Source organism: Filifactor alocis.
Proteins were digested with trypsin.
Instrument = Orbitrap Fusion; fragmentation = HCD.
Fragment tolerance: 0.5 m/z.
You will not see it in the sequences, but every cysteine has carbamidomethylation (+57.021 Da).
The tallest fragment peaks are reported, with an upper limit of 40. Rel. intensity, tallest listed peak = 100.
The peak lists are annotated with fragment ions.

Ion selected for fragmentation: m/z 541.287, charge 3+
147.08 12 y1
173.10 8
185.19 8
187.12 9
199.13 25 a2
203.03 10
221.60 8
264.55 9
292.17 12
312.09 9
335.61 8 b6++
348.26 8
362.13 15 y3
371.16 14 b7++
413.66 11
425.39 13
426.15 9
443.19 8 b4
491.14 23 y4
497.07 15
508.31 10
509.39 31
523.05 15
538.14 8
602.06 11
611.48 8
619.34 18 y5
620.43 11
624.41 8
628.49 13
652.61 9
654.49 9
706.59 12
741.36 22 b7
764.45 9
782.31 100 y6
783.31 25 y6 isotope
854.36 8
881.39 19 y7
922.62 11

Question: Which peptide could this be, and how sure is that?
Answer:
  IIESINAVYQESQK | 0.99

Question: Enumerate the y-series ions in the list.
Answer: y1, y3, y4, y5, y6 and y7.

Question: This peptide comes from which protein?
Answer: GTPase Der (der, D6GPW0), residues 339 to 352.